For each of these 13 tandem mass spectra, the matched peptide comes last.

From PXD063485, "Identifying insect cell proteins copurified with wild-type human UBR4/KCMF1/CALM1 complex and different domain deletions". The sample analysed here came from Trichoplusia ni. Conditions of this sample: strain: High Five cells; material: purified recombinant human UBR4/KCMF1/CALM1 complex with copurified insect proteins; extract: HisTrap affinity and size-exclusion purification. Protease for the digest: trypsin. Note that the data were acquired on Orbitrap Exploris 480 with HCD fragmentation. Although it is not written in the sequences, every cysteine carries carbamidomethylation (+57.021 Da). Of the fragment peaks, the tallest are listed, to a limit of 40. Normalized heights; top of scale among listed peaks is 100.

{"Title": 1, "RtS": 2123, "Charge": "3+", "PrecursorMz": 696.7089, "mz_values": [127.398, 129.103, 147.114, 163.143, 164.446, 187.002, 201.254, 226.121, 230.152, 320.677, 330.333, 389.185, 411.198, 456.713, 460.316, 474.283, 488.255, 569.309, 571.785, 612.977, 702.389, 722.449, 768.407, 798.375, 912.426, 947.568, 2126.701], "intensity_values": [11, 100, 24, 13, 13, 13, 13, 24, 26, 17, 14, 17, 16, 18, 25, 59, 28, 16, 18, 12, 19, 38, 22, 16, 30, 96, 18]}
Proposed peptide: KTPGANAQTSNAPQYVTLVK
Confidence in the match: strong
Alternative assignments: none in contention
Matched intensity: 71%
Assignments:
- y1-H2O, 129.103
- y1, 147.114
- int(PQ), 226.121
- b2, 230.152
- b7²⁺, 320.677
- int(PQY), 389.185
- y4, 460.316
- y8²⁺, 474.283
- int(PQYV), 488.255
- b6, 569.309
- int(PQYVTL), 702.389
- y6, 722.449
- b8, 768.407
- y8, 947.568

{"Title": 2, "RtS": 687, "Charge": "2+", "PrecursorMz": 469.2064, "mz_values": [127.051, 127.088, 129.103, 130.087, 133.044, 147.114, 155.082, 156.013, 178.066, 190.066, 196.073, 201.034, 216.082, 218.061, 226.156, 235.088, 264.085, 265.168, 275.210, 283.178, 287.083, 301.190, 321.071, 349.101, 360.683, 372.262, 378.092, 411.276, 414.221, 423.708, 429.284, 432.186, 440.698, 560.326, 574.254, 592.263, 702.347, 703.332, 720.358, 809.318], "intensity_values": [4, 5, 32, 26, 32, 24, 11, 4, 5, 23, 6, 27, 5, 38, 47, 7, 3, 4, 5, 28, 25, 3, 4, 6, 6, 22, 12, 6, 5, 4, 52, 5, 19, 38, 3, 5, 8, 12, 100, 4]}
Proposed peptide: GCCMGPKK
Confidence in the match: very strong
Alternative assignments: none in contention
Matched intensity: 83%
Assignments:
- int(GP-CO), 127.088
- y1-H2O, 129.103
- y1-NH3, 130.087
- imm(C(cam)), 133.044
- y1, 147.114
- int(GP), 155.082
- a2, 190.066
- b2, 218.061
- int(PK), 226.156
- y2, 275.210
- int(GPK), 283.178
- int(CC), 321.071
- int(CMG), 349.101
- y6²⁺, 360.683
- y3, 372.262
- b3, 378.092
- y4-H2O, 411.276
- int(MGPK), 414.221
- y4, 429.284
- y7-NH3²⁺, 432.186
- y7²⁺, 440.698
- y5, 560.326
- y6-NH3, 703.332
- y6, 720.358

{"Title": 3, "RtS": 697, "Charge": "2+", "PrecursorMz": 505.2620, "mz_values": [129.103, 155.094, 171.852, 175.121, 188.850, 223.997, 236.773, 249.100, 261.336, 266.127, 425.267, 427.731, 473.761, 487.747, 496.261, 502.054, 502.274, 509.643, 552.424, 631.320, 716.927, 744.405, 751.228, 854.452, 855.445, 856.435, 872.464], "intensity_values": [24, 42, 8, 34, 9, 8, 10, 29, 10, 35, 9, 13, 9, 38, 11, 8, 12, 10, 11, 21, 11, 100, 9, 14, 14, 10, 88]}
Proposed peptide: HQLEQAQR
Confidence in the match: very strong
Alternative assignments: none in contention
Matched intensity: 62%
Assignments:
- y1, 175.121
- b2-NH3, 249.100
- b2, 266.127
- y7-H2O²⁺, 427.731
- prec-H2O²⁺, 496.261
- y4, 502.274
- y5, 631.320
- y6, 744.405
- y7-H2O, 854.452
- y7-NH3, 855.445
- y7, 872.464

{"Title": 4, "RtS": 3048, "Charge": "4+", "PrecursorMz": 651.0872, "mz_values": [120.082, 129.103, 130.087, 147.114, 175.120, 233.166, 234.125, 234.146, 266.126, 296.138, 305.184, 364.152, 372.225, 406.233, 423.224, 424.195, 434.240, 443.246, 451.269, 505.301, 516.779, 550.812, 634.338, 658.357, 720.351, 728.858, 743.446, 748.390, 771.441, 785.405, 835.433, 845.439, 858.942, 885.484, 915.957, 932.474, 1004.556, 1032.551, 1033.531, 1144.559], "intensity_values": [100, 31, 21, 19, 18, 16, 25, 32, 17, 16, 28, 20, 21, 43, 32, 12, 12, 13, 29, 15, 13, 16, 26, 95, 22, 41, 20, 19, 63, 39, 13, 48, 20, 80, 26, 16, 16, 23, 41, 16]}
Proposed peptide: TTLRDAINFISAHQTSPNEVTASK
Confidence in the match: very strong
Alternative assignments: none in contention
Matched intensity: 88%
Assignments:
- imm(F), 120.082
- y1-H2O, 129.103
- y1-NH3, 130.087
- y1, 147.114
- y2, 234.146
- int(HQ), 266.126
- int(SAH), 296.138
- y3, 305.184
- y4, 406.233
- y8²⁺, 423.224
- int(SAHQ), 424.195
- b8-H2O²⁺, 434.240
- b8²⁺, 443.246
- y5, 505.301
- b9²⁺, 516.779
- y6, 634.338
- b6, 658.357
- y14-NH3²⁺, 720.351
- y14²⁺, 728.858
- a7, 743.446
- y7, 748.390
- b7, 771.441
- y15²⁺, 785.405
- b15²⁺, 835.433
- y8, 845.439
- y16²⁺, 858.942
- b8, 885.484
- y17²⁺, 915.957
- y9, 932.474
- a9, 1004.556
- b9, 1032.551
- y10, 1033.531
- y11-NH3, 1144.559

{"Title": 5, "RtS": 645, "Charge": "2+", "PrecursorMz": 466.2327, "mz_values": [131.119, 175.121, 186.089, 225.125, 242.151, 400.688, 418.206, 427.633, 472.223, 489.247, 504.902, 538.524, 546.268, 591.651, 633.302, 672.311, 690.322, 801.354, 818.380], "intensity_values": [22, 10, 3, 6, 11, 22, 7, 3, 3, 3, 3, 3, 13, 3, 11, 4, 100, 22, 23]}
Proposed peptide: IQGSGANER
Confidence in the match: very strong
Alternative assignments: none in contention
Matched intensity: 87%
Assignments:
- y1, 175.121
- int(QG), 186.089
- b2-NH3, 225.125
- b2, 242.151
- y8-H2O²⁺, 400.688
- y3, 418.206
- y4-NH3, 472.223
- y4, 489.247
- y5, 546.268
- y6, 633.302
- y7-H2O, 672.311
- y7, 690.322
- y8-NH3, 801.354
- y8, 818.380

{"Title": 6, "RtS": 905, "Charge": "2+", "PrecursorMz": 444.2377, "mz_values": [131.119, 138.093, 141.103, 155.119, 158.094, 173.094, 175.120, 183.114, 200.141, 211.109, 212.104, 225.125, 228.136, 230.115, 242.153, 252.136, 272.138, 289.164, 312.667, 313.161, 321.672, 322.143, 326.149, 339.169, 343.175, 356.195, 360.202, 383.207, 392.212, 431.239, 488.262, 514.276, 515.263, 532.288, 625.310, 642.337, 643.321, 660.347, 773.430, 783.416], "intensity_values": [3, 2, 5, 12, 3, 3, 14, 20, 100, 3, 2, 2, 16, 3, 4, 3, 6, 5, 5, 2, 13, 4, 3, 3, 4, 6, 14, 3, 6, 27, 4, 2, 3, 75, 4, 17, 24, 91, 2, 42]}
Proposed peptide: NLQTAANR
Confidence in the match: very strong
Alternative assignments: none in contention
Matched intensity: 79%
Assignments:
- y1-NH3, 158.094
- int(TA), 173.094
- y1, 175.120
- a2, 200.141
- b2-NH3, 211.109
- int(QT-H2O), 212.104
- b2, 228.136
- int(QT), 230.115
- int(LQ), 242.153
- y2-NH3, 272.138
- y2, 289.164
- y6-H2O²⁺, 321.672
- b3-NH3, 339.169
- y3-NH3, 343.175
- b3, 356.195
- y3, 360.202
- y4, 431.239
- y5-H2O, 514.276
- y5-NH3, 515.263
- y5, 532.288
- y6-H2O, 642.337
- y6-NH3, 643.321
- y6, 660.347
- y7, 773.430

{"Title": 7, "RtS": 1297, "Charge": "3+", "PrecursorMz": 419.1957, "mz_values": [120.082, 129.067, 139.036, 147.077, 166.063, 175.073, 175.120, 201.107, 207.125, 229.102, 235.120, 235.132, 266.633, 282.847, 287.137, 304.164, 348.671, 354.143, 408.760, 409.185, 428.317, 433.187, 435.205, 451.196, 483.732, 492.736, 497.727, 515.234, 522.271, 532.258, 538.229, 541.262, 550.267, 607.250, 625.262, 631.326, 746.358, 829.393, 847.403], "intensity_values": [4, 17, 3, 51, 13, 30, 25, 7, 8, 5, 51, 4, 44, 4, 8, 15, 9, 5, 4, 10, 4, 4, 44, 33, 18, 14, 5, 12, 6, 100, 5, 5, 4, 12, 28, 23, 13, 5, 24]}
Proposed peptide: SSPHTDVPMER
Confidence in the match: very strong
Alternative assignments: none in contention
Matched intensity: 88%
Assignments:
- a2, 147.077
- b2, 175.073
- y1, 175.120
- int(PM-CO), 201.107
- int(PH-CO), 207.125
- int(PM), 229.102
- int(PH), 235.120
- y4²⁺, 266.633
- y2-NH3, 287.137
- y2, 304.164
- int(HTD), 354.143
- b4, 409.185
- y3, 435.205
- int(PHTD), 451.196
- y8-H2O²⁺, 483.732
- y8²⁺, 492.736
- y4-NH3, 515.234
- y4, 532.258
- y9²⁺, 541.262
- int(PHTDV), 550.267
- b6-H2O, 607.250
- b6, 625.262
- y5, 631.326
- y6, 746.358
- y7-H2O, 829.393
- y7, 847.403

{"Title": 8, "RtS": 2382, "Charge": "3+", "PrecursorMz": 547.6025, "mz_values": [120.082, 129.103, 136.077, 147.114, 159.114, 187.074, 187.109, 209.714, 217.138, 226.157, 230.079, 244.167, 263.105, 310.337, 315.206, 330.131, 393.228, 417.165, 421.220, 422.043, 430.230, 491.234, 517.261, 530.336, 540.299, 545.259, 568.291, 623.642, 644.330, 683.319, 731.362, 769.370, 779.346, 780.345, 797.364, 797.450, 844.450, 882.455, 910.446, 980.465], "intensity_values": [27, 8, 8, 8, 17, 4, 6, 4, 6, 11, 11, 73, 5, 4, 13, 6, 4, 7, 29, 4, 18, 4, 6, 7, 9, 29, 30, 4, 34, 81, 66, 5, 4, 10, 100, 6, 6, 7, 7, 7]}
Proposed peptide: RTYFDNLSVDDAPK
Confidence in the match: very strong
Alternative assignments: none in contention
Matched intensity: 91%
Assignments:
- imm(F), 120.082
- y1-H2O, 129.103
- imm(Y), 136.077
- y1, 147.114
- int(SV-CO), 159.114
- int(DA), 187.074
- int(SV), 187.109
- y2-H2O, 226.157
- int(DN), 230.079
- y2, 244.167
- int(FD), 263.105
- y3, 315.206
- int(VDD), 330.131
- a3, 393.228
- int(SVDD), 417.165
- b3, 421.220
- y4, 430.230
- a4, 540.299
- y5, 545.259
- b4, 568.291
- y6, 644.330
- b5, 683.319
- y7, 731.362
- a6, 769.370
- b6-H2O, 779.346
- b6, 797.364
- y8, 844.450
- a7, 882.455
- b7, 910.446

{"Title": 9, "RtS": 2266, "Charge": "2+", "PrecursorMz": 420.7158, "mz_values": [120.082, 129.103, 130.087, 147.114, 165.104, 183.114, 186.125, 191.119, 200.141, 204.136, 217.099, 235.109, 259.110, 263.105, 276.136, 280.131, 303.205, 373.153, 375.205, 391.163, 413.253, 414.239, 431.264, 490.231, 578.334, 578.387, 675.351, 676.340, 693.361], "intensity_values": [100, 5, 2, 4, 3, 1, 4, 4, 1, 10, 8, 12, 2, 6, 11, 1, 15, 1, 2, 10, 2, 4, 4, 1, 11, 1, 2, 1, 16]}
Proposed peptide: FDFQVGK
Confidence in the match: very strong
Alternative assignments: none in contention
Matched intensity: 91%
Assignments:
- imm(F), 120.082
- y1-H2O, 129.103
- y1-NH3, 130.087
- y1, 147.114
- y2-H2O, 186.125
- y2, 204.136
- a2, 235.109
- b2, 263.105
- int(FQ), 276.136
- y3, 303.205
- int(FQV), 375.205
- int(DFQ), 391.163
- y4-H2O, 413.253
- y4-NH3, 414.239
- y4, 431.264
- int(DFQV), 490.231
- y5, 578.334
- y6-H2O, 675.351
- y6-NH3, 676.340
- y6, 693.361

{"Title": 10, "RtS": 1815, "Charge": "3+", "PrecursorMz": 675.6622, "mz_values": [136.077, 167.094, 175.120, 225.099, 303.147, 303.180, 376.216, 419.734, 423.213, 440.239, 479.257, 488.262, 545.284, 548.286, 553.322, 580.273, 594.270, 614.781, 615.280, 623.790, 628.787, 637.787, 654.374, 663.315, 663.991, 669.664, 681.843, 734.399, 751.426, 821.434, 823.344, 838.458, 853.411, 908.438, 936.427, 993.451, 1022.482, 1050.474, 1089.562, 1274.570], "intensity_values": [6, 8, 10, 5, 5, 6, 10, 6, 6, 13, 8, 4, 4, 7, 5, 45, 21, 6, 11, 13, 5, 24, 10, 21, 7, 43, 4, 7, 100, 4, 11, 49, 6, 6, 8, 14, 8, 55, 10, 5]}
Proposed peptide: YRLDDCLGGHSPTIHQR
Confidence in the match: very strong
Alternative assignments: none in contention
Matched intensity: 85%
Assignments:
- imm(Y), 136.077
- y1, 175.120
- int(HS), 225.099
- b2-NH3, 303.147
- y2, 303.180
- y6²⁺, 376.216
- y7²⁺, 419.734
- y3-NH3, 423.213
- y3, 440.239
- y8-H2O²⁺, 479.257
- y8²⁺, 488.262
- y10²⁺, 545.284
- b4, 548.286
- y4, 553.322
- b10²⁺, 594.270
- b11-H2O²⁺, 628.787
- b11²⁺, 637.787
- y5, 654.374
- b5, 663.315
- prec-H2O³⁺, 669.664
- y12²⁺, 681.843
- y6-NH3, 734.399
- y6, 751.426
- y7-NH3, 821.434
- b6, 823.344
- y7, 838.458
- y15²⁺, 853.411
- a7, 908.438
- b7, 936.427
- b8, 993.451
- a9, 1022.482
- b9, 1050.474
- y10, 1089.562
- b11, 1274.570

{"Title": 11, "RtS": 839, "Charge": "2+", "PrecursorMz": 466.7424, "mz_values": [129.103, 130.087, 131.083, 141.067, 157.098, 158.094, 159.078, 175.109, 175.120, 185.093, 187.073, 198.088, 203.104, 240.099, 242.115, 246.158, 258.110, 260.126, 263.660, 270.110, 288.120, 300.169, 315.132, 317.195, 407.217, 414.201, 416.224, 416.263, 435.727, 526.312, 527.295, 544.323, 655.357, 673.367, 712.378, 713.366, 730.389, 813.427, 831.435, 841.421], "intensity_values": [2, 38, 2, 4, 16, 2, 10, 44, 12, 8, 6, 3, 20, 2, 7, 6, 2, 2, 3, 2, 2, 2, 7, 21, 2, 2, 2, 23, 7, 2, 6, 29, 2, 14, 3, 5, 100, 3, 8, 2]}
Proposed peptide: TTGEQVAAR
Confidence in the match: very strong
Alternative assignments: none in contention
Matched intensity: 83%
Assignments:
- int(TG-CO), 131.083
- int(TG-H2O), 141.067
- y1-NH3, 158.094
- int(TG), 159.078
- a2, 175.109
- y1, 175.120
- b2-H2O, 185.093
- int(GE), 187.073
- b2, 203.104
- int(EQ-H2O), 240.099
- b3-H2O, 242.115
- y2, 246.158
- int(EQ), 258.110
- b3, 260.126
- int(TGE-H2O), 270.110
- int(TGE), 288.120
- y3-NH3, 300.169
- int(GEQ), 315.132
- y3, 317.195
- y8-H2O²⁺, 407.217
- int(GEQV), 414.201
- y8²⁺, 416.224
- y4, 416.263
- y5-NH3, 527.295
- y5, 544.323
- y6-H2O, 655.357
- y6, 673.367
- y7-H2O, 712.378
- y7-NH3, 713.366
- y7, 730.389
- y8-H2O, 813.427
- y8, 831.435

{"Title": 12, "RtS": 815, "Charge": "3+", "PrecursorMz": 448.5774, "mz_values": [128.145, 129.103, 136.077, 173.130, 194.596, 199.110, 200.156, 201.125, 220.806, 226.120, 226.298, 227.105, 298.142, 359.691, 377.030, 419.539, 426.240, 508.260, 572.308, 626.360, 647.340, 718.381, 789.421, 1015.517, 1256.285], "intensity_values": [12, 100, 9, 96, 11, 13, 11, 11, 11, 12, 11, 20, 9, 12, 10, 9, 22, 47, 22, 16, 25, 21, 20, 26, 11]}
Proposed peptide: SIKPEAAEENKK
Confidence in the match: strong
Alternative assignments: none in contention
Matched intensity: 81%
Assignments:
- y1-H2O, 129.103
- a2, 173.130
- int(PE-CO), 199.110
- b2, 201.125
- int(PE), 227.105
- int(PEA), 298.142
- y6²⁺, 359.691
- int(KPEA), 426.240
- y9²⁺, 508.260
- y10²⁺, 572.308
- b6, 626.360
- y5, 647.340
- y6, 718.381
- y7, 789.421
- y9, 1015.517

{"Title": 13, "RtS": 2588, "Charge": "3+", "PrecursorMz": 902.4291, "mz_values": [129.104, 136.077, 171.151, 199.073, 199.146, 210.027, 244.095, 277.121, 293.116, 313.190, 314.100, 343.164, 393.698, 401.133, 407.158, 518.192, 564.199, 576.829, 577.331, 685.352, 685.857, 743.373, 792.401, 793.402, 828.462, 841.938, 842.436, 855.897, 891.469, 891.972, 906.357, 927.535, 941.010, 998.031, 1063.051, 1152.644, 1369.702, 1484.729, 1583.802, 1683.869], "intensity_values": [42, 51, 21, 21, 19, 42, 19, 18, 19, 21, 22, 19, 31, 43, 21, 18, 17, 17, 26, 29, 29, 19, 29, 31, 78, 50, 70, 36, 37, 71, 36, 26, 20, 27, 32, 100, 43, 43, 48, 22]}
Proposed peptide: ESDSYENVVVVDGCPQVGPERLEK
Confidence in the match: strong
Alternative assignments: none in contention
Matched intensity: 80%
Assignments:
- y1-H2O, 129.104
- imm(Y), 136.077
- int(VV-CO), 171.151
- b2-H2O, 199.073
- int(VV), 199.146
- int(EN), 244.095
- int(YE), 293.116
- int(NVV), 313.190
- b3-H2O, 314.100
- int(ENV), 343.164
- b4-H2O, 401.133
- int(YEN), 407.158
- b5-H2O, 564.199
- y10²⁺, 576.829
- y12²⁺, 685.352
- y12²⁺ isotope, 685.857
- y14²⁺, 792.401
- y7, 828.462
- y15²⁺, 841.938
- y15²⁺ isotope, 842.436
- y16²⁺, 891.469
- y16²⁺ isotope, 891.972
- b8-H2O, 906.357
- y8, 927.535
- y17²⁺, 941.010
- y18²⁺, 998.031
- y10, 1152.644
- y12, 1369.702
- y13, 1484.729
- y14, 1583.802